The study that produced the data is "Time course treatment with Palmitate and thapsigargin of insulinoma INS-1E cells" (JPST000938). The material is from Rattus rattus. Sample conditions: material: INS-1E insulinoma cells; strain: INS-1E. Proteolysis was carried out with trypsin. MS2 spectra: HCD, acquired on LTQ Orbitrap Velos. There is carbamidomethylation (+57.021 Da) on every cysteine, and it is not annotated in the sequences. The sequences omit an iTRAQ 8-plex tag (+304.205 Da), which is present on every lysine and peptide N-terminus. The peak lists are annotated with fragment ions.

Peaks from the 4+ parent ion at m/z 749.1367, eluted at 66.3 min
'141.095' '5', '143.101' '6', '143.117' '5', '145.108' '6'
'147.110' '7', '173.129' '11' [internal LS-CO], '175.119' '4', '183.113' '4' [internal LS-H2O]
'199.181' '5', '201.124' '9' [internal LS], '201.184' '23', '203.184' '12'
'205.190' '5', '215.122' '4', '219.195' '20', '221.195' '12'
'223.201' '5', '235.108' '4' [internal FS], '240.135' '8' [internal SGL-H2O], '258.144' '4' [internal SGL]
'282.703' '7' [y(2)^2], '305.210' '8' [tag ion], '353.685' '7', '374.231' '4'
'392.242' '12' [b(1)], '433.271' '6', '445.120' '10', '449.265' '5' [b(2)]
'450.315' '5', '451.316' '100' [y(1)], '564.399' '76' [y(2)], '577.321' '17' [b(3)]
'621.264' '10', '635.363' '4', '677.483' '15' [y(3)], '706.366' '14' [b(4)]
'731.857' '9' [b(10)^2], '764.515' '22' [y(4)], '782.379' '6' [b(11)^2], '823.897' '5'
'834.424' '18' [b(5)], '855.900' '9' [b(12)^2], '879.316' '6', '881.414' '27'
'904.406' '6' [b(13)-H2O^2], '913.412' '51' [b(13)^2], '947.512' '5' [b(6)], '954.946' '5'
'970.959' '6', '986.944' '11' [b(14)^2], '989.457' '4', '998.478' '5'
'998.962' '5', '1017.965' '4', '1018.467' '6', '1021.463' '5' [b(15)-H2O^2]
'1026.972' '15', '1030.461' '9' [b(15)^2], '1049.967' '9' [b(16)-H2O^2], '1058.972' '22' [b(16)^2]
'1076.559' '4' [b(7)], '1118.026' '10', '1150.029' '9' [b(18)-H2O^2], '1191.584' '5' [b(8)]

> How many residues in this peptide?
21 residues in total.

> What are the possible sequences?
SGQEQIEDRDTM[Oxidation]DFSGLSLIK
Confidence: confident
Close rivals: none

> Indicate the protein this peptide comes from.
Huntingtin-interacting protein 1-related protein (Hip1r, Q99PW9, Rattus norvegicus), residues 966 to 986.